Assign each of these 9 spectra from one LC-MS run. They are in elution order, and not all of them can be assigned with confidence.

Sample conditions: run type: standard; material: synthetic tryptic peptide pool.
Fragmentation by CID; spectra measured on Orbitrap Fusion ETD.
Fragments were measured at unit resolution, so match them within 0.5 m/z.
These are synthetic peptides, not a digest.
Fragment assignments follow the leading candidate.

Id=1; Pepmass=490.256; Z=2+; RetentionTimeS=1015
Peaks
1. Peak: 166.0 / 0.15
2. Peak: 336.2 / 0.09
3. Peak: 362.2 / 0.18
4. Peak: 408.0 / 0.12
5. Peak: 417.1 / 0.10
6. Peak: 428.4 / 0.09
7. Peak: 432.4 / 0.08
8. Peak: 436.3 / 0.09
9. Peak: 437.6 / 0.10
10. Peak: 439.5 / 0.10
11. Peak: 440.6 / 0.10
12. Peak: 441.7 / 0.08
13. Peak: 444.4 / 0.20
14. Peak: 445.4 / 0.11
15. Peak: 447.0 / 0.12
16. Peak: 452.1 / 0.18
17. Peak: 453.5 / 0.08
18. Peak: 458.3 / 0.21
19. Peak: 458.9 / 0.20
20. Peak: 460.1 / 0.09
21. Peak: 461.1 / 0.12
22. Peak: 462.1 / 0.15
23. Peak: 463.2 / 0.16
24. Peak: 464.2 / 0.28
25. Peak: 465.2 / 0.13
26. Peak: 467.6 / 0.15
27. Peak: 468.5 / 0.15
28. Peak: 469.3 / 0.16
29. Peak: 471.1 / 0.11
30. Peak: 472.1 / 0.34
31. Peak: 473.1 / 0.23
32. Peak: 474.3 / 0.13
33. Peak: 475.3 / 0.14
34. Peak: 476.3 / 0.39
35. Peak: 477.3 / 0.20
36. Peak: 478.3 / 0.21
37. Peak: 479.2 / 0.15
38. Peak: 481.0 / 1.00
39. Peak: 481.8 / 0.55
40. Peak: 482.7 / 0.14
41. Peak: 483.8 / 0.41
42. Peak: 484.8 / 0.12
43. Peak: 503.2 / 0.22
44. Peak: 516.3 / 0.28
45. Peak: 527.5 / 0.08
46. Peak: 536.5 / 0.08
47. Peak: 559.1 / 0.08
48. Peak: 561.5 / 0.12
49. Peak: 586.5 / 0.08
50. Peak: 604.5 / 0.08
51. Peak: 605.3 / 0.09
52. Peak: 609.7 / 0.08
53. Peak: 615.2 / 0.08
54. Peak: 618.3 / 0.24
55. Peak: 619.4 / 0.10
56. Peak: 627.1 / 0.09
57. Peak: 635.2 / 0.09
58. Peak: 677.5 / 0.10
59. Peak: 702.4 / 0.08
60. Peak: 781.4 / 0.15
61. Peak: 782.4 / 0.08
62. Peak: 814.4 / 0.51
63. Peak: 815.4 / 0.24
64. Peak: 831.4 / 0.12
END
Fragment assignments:
166.0: y1
336.2: b3
362.2: y3
464.2: b4
481.0: precursor-H2O++
516.3: y5
618.3: b6
619.4: b6 M+1
781.4: y7
782.4: y7 M+1
814.4: b8
815.4: b8 M+1
Likeliest peptide: VVHQPGPVM(+15.99)
Assignment confidence: confident
Intensity explained: 30% | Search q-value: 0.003 | Residues the ladder does not order: P5-G6, P7-V8

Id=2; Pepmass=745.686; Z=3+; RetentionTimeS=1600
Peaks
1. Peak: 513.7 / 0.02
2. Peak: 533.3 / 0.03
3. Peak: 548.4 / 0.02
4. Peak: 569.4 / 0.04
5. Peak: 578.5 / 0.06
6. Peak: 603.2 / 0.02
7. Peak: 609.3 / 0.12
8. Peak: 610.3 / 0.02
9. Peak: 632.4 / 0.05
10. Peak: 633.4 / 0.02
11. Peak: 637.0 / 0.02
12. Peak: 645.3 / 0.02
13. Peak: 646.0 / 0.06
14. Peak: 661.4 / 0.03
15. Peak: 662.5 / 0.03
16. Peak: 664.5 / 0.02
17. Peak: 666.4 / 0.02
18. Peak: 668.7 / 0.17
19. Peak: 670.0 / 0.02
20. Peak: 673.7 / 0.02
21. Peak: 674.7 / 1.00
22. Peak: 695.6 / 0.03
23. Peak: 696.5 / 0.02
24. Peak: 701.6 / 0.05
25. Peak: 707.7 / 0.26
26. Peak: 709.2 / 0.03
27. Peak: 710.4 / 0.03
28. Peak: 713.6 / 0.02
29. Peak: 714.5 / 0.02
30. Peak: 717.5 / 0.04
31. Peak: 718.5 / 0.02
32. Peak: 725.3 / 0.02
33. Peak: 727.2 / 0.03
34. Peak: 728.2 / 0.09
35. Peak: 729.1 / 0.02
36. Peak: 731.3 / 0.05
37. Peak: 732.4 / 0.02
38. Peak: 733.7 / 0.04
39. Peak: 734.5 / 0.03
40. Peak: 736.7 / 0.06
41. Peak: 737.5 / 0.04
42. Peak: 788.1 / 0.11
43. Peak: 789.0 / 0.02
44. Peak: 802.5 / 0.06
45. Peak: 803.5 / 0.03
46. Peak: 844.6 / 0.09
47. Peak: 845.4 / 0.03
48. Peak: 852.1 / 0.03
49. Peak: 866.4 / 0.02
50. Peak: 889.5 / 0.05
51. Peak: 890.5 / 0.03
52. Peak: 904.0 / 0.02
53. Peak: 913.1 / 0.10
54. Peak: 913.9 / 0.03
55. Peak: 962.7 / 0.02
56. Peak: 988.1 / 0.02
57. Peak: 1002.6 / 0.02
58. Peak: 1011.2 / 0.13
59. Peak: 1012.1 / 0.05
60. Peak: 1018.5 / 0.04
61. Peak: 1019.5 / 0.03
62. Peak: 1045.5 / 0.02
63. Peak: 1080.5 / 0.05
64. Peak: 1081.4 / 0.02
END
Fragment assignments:
533.3: y5
609.3: y17+++
632.4: y6
661.4: b6
668.7: y19-H2O+++ or y19-NH3+++
674.7: y19+++
707.7: y20+++
731.3: y7
732.4: y7 M+1
788.1: y15++
844.6: y16++
889.5: y9
913.1: y17++
1011.2: y19++
1080.5: b10
1081.4: b10 M+1
Likeliest peptide: DVPVHLSC(+57.02)GDEHSAVVTGNNK
Assignment confidence: confident
Intensity explained: 61% | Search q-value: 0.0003 | Residues the ladder does not order: P3-V4, S7-D10, E11-H12, S13-A14, T17-K21

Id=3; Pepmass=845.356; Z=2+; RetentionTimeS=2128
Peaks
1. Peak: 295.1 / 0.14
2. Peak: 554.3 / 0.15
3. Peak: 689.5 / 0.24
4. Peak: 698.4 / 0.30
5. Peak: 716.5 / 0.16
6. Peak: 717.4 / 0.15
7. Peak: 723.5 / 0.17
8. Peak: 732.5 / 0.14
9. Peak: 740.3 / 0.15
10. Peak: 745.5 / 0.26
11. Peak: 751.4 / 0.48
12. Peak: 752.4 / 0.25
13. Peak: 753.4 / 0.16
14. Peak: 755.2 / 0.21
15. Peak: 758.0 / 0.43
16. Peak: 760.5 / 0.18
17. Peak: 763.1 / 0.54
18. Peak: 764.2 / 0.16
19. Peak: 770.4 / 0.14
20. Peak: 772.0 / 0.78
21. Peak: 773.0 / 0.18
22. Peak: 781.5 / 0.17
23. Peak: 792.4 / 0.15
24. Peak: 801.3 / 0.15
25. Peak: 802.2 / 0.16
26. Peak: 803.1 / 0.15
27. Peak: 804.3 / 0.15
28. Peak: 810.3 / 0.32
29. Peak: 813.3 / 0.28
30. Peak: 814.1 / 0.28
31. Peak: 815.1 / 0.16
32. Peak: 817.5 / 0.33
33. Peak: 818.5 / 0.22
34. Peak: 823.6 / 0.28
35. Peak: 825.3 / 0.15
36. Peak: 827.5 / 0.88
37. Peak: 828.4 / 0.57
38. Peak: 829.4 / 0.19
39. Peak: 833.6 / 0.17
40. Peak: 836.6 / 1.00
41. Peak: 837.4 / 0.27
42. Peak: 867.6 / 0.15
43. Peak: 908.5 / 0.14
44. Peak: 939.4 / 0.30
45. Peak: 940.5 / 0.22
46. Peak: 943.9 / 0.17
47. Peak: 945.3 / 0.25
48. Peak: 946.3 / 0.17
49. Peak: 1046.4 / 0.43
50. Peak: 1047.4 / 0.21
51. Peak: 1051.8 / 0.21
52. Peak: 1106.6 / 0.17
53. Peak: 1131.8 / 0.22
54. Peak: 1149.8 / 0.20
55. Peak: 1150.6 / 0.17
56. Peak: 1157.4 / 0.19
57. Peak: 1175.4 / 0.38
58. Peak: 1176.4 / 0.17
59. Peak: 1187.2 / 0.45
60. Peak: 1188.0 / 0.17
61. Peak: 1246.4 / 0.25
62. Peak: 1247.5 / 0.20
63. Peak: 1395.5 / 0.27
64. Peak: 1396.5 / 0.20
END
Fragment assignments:
295.1: y2
698.4: b13++
745.5: b7
751.4: y6
752.4: y6 M+1
760.5: y13++
772.0: b14++
836.6: precursor-H2O++
939.4: b9
940.5: b9 M+1
945.3: y8
946.3: y8 M+1
1046.4: y9
1047.4: y9 M+1
1157.4: y10-H2O
1175.4: y10
1176.4: y10 M+1
1246.4: y11
1247.5: y11 M+1
1395.5: b13
1396.5: b13 M+1
Likeliest peptide: LGSWAETGHPDDEFE
Assignment confidence: confident
Intensity explained: 40% | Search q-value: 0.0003 | Residues the ladder does not order: L1-G2, S3-W4, G8-H9, P10-E13

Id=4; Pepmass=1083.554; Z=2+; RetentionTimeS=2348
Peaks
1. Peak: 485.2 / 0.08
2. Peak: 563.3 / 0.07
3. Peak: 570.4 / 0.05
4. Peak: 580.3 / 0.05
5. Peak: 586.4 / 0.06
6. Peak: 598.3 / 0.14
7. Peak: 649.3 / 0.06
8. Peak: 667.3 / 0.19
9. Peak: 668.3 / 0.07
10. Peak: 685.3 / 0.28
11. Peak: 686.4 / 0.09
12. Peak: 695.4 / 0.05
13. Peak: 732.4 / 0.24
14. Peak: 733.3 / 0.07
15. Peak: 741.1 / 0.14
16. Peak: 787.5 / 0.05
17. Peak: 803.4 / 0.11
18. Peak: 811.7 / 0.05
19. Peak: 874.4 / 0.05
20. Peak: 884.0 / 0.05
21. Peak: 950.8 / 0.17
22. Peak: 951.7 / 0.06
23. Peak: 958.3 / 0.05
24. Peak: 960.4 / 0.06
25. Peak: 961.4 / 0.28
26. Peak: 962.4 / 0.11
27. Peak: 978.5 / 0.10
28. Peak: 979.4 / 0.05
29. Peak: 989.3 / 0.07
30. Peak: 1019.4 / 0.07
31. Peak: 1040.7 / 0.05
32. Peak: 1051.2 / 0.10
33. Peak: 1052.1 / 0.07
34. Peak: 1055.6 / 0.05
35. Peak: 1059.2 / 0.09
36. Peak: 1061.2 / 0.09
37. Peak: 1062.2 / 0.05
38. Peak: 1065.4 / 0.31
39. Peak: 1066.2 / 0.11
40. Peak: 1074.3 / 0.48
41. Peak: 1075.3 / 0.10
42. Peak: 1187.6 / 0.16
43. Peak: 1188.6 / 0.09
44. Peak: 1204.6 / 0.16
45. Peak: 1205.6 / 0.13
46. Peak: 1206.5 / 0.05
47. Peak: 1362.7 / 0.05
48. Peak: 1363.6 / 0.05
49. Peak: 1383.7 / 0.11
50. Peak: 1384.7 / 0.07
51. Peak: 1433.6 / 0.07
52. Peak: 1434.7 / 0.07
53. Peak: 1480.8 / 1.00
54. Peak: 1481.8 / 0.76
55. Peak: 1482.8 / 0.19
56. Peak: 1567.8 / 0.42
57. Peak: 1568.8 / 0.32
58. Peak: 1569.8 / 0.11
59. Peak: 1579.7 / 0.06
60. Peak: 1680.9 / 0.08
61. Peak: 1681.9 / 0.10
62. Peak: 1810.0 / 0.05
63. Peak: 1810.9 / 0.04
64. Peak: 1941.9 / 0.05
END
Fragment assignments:
485.2: b4
570.4: a5
580.3: b5-H2O
586.4: y6
598.3: b5
667.3: b6-H2O
668.3: b6-H2O M+1
685.3: b6
686.4: b6 M+1
741.1: y15++
787.5: y8
874.4: y9
960.4: b9-H2O
961.4: y10
962.4: y10 M+1
978.5: b9
979.4: b9 M+1
1074.3: precursor-H2O++
1187.6: y12
1188.6: y12 M+1
1204.6: b11
1205.6: b11 M+1
1383.7: y14
1384.7: y14 M+1
1480.8: y15
1481.8: y15 M+1
1567.8: y16
1568.8: y16 M+1
1579.7: b15
1680.9: y17
1681.9: y17 M+1
1810.0: y18
1810.9: y18 M+1
Likeliest peptide: HSMEISPPVLISSSNPTAAAR as its M+1 isotope
Assignment confidence: confident
Intensity explained: 68% | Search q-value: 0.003 | Residues the ladder does not order: H1-M3, P8-V9, S14-N15, P16-R21

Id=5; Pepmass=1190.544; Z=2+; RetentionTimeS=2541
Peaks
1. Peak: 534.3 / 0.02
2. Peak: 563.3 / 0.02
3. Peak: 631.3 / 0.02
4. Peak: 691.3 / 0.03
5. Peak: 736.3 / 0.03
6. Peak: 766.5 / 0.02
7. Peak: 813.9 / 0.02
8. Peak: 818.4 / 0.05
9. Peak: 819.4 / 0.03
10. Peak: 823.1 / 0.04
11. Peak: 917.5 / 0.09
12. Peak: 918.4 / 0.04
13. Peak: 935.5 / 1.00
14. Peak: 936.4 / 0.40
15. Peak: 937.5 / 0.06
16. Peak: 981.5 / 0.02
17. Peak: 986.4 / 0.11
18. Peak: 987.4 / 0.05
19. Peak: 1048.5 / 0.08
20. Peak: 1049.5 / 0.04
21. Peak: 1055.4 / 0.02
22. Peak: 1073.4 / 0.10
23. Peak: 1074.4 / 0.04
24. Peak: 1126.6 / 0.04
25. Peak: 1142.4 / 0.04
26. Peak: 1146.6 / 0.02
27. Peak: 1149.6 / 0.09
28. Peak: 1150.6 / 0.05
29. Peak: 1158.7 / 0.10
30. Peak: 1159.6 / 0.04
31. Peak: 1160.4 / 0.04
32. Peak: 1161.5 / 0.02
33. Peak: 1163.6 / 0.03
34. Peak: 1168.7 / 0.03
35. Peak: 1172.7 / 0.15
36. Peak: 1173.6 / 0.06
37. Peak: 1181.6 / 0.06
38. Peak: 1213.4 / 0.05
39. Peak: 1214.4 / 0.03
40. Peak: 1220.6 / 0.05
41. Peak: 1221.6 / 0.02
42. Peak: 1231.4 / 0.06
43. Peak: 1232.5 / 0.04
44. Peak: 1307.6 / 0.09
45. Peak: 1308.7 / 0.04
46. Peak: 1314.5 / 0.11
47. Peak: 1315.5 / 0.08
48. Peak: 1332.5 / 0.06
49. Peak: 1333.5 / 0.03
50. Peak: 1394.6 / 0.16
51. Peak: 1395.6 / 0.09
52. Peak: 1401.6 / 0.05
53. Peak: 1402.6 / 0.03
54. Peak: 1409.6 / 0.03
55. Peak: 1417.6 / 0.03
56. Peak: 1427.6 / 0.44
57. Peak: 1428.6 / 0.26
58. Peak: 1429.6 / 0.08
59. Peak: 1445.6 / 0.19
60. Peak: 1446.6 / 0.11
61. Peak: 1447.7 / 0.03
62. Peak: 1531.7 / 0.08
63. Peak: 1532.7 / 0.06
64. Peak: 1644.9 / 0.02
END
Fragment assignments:
534.3: b4
563.3: y5
691.3: y6
736.3: b6
766.5: y14++
823.1: y15++
917.5: y8-H2O
935.5: y8
936.4: y8 M+1
986.4: b8
987.4: b8 M+1
1048.5: y9
1049.5: y9 M+1
1055.4: b9-H2O
1073.4: b9
1074.4: b9 M+1
1142.4: b10-H2O
1149.6: y10
1150.6: y10 M+1
1160.4: b10
1161.5: b10 M+1
1181.6: precursor-H2O++
1213.4: b11-H2O
1220.6: y11
1221.6: y11 M+1
1231.4: b11
1232.5: b11 M+1
1307.6: y12
1308.7: y12 M+1
1314.5: b12-H2O
1332.5: b12
1333.5: b12 M+1
1394.6: y13
1395.6: y13 M+1
1417.6: a13
1427.6: b13-H2O
1445.6: b13
1446.6: b13 M+1
1531.7: y14
1532.7: y14 M+1
1644.9: y15
Likeliest peptide: C(+39.99)YINSDLHSSATIPFQEEGTK
Assignment confidence: leaning

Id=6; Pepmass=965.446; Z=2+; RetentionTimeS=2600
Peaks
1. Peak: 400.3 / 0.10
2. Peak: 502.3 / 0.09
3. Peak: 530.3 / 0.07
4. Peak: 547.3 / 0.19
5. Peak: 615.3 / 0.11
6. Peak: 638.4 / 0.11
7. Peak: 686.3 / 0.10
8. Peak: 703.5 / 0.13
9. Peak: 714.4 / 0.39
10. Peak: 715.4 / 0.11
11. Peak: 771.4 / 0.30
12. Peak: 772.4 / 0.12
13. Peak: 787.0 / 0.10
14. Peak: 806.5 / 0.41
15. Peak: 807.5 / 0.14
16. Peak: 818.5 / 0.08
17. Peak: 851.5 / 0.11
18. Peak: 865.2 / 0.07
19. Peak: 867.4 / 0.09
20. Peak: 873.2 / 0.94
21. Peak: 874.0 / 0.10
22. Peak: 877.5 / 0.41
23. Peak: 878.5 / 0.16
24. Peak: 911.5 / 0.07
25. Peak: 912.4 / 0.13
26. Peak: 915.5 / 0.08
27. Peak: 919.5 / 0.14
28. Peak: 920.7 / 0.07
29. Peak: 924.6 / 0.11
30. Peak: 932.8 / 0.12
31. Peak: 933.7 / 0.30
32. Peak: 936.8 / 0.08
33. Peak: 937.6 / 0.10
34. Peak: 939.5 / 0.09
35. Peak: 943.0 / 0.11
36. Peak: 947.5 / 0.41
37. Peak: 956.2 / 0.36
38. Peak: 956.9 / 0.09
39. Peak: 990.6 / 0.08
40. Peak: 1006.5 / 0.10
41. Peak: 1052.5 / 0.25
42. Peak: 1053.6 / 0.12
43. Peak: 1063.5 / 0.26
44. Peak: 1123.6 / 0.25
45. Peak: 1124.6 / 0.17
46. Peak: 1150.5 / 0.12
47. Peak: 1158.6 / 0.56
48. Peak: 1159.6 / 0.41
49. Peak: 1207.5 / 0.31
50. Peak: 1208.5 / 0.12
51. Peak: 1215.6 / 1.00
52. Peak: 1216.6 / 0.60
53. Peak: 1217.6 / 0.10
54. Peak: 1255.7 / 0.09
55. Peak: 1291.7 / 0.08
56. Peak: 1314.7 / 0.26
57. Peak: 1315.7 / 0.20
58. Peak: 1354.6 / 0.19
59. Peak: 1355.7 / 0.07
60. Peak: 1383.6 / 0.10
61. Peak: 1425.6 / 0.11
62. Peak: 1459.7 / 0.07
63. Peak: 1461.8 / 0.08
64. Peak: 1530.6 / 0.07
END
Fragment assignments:
400.3: y4
530.3: y5-NH3
547.3: y5
686.3: y7-NH3
703.5: y7
787.0: y16++
818.5: y8
851.5: y17++
867.4: b8
919.5: y9
920.7: y9 M+1
956.2: precursor-H2O++
1006.5: y10
1063.5: y11
1150.5: y12
1207.5: y13
1208.5: y13 M+1
1354.6: y14
1355.7: y14 M+1
1383.6: b14
1425.6: y15
1530.6: b15
Likeliest peptide: LDEFAM(+15.99)GSGSTDGVFGPVK
Assignment confidence: confident
Intensity explained: 24% | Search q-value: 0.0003 | Residues the ladder does not order: L1-D2, G13-V14, G16-K19

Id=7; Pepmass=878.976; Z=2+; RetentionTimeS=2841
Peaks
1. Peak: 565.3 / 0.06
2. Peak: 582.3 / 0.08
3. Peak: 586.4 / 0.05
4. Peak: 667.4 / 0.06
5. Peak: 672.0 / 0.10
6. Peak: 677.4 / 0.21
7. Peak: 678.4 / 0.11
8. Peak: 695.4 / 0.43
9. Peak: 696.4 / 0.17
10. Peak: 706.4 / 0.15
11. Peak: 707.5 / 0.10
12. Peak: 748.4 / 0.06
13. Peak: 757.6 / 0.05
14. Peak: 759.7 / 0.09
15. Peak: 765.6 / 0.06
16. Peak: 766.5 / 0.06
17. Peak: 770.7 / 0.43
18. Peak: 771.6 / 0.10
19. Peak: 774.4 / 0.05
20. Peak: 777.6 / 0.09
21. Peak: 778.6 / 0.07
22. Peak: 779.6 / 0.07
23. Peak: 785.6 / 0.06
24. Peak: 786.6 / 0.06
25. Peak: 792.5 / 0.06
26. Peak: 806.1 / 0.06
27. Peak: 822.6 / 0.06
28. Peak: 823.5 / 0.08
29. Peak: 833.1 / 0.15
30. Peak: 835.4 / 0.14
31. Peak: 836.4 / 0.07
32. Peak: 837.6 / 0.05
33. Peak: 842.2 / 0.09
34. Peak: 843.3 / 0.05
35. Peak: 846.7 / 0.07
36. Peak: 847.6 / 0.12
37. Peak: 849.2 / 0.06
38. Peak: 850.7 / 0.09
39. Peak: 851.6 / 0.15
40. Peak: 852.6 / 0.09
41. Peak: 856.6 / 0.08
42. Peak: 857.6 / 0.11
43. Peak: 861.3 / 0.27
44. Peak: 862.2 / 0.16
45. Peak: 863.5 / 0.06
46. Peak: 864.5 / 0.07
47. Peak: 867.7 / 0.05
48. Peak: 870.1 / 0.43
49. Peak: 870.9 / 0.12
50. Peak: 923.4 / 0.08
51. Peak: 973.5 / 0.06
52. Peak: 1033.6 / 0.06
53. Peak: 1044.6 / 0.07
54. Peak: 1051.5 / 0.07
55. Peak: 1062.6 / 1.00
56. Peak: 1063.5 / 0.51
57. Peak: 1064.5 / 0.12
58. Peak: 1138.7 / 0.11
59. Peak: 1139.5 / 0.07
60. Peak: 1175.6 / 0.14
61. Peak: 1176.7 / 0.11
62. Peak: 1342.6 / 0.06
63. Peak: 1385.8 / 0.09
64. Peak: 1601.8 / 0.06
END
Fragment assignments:
582.3: b6
667.4: a7
677.4: b7-H2O
678.4: b7-H2O M+1
695.4: b7
696.4: b7 M+1
706.4: y6
770.7: y15++
774.4: b8-H2O
777.6: y7
792.5: b8
864.5: y8
870.1: precursor-H2O++
1033.6: b11-H2O
1044.6: y10-H2O
1051.5: b11
1062.6: y10
1063.5: y10 M+1
1175.6: y11
1176.7: y11 M+1
1385.8: y13
1601.8: b16
Likeliest peptide: C(+57.02)GPGPLLPTSAPVLLQH
Assignment confidence: confident
Intensity explained: 55% | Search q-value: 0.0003 | Residues the ladder does not order: C1-G2, P3-G4, P5-L6, P12-Q16

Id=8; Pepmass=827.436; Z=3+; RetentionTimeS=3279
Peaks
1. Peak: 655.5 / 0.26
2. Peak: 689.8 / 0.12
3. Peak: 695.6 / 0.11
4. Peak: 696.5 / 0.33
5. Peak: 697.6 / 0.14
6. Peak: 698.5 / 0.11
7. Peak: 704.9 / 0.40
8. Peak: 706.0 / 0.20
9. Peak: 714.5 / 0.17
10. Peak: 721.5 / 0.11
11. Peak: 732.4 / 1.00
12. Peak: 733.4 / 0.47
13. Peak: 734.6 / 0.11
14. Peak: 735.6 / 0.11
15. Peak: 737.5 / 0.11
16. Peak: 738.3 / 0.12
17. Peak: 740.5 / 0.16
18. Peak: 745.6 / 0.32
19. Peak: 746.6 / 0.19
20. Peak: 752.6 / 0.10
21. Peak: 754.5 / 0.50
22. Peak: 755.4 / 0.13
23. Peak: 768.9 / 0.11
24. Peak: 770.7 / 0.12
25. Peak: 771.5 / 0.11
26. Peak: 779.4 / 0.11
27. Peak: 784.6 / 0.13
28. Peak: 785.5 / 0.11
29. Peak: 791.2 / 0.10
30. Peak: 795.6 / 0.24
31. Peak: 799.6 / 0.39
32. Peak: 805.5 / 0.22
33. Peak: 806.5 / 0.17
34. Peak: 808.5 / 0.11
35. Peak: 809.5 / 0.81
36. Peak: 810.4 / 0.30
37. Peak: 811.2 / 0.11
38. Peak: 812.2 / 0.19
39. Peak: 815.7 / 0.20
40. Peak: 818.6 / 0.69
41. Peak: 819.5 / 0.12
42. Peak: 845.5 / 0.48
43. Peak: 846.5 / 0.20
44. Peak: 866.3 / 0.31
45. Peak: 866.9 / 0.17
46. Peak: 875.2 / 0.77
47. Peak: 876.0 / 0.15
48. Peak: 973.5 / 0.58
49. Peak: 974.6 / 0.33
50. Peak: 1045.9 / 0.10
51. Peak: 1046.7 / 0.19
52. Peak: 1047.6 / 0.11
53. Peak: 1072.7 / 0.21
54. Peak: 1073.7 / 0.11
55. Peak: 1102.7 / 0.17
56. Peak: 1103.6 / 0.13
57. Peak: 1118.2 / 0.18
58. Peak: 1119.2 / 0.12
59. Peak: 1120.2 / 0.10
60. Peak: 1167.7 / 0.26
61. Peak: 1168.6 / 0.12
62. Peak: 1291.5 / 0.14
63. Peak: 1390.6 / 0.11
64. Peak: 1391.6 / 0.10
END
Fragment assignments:
655.5: b11++
704.9: b12++
732.4: y6
733.4: y6 M+1
754.5: b13++
809.5: b14-H2O++
818.6: b14++
845.5: y7
846.5: y7 M+1
875.2: b15++
973.5: y8
974.6: y8 M+1
1072.7: y9
1073.7: y9 M+1
1118.2: b19++
Likeliest peptide: FLGENYVHYGEVVQLPLEFVK
Assignment confidence: fairly confident
Intensity explained: 47% | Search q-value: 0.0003 | Residues the ladder does not order: F1-E11, P16-F19, V20-K21

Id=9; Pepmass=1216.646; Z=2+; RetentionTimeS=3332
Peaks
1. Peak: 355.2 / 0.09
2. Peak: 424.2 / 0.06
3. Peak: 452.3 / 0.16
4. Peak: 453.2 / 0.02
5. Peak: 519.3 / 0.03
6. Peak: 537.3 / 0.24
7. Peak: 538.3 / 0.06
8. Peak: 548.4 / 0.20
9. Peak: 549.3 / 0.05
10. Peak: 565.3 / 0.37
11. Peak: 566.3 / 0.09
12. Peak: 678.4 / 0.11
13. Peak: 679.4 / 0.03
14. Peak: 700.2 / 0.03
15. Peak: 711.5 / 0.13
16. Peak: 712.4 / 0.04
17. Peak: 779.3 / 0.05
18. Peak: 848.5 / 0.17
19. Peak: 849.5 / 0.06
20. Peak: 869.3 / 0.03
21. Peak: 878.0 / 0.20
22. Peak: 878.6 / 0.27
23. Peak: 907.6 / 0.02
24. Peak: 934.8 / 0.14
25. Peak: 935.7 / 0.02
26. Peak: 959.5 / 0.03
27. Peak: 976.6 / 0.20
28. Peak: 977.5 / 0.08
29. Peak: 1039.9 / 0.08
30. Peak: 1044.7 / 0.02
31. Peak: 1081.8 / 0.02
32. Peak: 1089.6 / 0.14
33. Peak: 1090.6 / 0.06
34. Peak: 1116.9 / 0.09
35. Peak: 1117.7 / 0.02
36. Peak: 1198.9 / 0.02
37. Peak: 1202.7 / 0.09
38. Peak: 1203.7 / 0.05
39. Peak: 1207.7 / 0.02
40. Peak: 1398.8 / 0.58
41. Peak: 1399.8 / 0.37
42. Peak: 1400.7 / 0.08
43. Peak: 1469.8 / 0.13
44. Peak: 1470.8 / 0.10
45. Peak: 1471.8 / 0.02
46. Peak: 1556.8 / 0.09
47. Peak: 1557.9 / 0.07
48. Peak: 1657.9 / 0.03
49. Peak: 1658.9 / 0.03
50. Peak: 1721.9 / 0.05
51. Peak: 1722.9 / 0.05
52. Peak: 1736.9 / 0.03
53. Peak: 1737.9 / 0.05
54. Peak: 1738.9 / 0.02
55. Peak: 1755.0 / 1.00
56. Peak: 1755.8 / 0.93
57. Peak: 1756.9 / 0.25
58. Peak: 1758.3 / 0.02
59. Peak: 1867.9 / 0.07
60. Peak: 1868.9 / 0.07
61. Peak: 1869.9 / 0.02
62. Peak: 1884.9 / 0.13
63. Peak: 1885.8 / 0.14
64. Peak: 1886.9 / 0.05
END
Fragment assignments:
355.2: b4
424.2: a5
452.3: b5
453.2: b5 M+1
537.3: a6
548.4: y4
549.3: y4 M+1
565.3: b6
566.3: b6 M+1
678.4: b7
679.4: b7 M+1
711.5: y5
712.4: y5 M+1
848.5: y6
849.5: y6 M+1
878.0: y15++
934.8: y16++
959.5: y7-NH3
976.6: y7
977.5: y7 M+1
1089.6: y8
1090.6: y8 M+1
1116.9: y20++
1202.7: y9
1203.7: y9 M+1
1398.8: y11
1399.8: y11 M+1
1469.8: y12
1470.8: y12 M+1
1556.8: y13
1557.9: y13 M+1
1657.9: y14
1658.9: y14 M+1
1721.9: b17
1722.9: b17 M+1
1736.9: y15-H2O
1737.9: y15-NH3
1738.9: y15-NH3 M+1
1755.0: y15
1755.8: y15 M+1
1867.9: b18-NH3
1868.9: b18-NH3 M+1
Likeliest peptide: C(+39.99)GPGPLLPTSAPVLLQHYPLYR
Assignment confidence: leaning